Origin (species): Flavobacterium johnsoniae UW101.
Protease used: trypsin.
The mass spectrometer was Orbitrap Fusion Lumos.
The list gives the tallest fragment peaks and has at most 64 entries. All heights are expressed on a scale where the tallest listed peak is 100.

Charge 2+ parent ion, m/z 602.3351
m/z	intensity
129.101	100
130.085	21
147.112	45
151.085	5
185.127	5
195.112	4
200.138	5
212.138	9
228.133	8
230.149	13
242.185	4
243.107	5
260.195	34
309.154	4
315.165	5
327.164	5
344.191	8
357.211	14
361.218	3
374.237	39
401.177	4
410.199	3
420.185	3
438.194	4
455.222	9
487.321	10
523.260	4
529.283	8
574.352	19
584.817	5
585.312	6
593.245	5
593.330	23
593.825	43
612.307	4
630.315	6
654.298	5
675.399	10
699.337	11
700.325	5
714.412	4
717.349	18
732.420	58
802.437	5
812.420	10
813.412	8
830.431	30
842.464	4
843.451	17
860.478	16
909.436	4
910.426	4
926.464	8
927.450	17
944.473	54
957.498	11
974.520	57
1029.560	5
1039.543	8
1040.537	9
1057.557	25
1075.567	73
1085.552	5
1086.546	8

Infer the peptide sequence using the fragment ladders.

With m/z 602.3351 and charge 2+, the precursor has a neutral mass of 1202.656 Da.

Reading the y ions from the C-terminus, with water plus a proton (19.018) as the start:
y1 147.112: +128.094 = K
y2 260.195: +113.083 = L/I
y3 374.237: +114.042 = N
y4 487.321: +113.084 = L/I
y5 574.352: +87.031 = S
y6 675.399: +101.047 = T
y7 732.420: +57.021 = G
y8 860.478: +128.058 = Q
y9 974.520: +114.042 = N
y10 1075.567: +101.047 = T
Going from the last y ion to the whole peptide (MH+): 128.10 = K

b fragments, read from the N-terminus, starting with one proton (1.007):
b2 230.149: +229.142 = maybe K + T; order not shown
b3 344.191: +114.042 = N
b(n) 630.315: +286.124 = a gap, left open
b(n) 717.349: +87.034 = S
b(n) 830.431: +113.082 = L/I
b(n) 944.473: +114.042 = N
b(n) 1057.557: +113.084 = L/I
From the final b ion to the full peptide (MH+, water subtracted): 128.10 = K

Match: KTNQGTSINLK, calculated mass 1202.662 Da. The mass differences alone cannot distinguish L from I.

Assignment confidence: secure, 99%
Peak annotations: 147.112: y1, 260.195: y2, 374.237: y3, 487.321: y4, 574.352: y5, 675.399: y6, 732.420: y7, 860.478: y8, 974.520: y9, 1075.567: y10, 230.149: b2, 344.191: b3, 630.315: b6, 717.349: b7, 830.431: b8, 944.473: b9, 1057.557: b10, 529.283: b10++, 129.101: y1-H2O, 130.085: y1-NH3, 242.185: y2-H2O, 357.211: y3-NH3, 714.412: y7-H2O, 842.464: y8-H2O, 843.451: y8-NH3, 957.498: y9-NH3, 212.138: b2-H2O, 327.164: b3-NH3, 455.222: b4-NH3, 612.307: b6-H2O, 699.337: b7-H2O, 700.325: b7-NH3, 812.420: b8-H2O, 813.412: b8-NH3, 926.464: b9-H2O, 927.450: b9-NH3, 1039.543: b10-H2O, 1040.537: b10-NH3, 802.437: a8, 1029.560: a10, 593.330: precursor-H2O++, 593.825: precursor-NH3++, 200.138: int IN-CO, 228.133: int IN, 243.107: int NQ, 315.165: int SIN, 401.177: int TNQG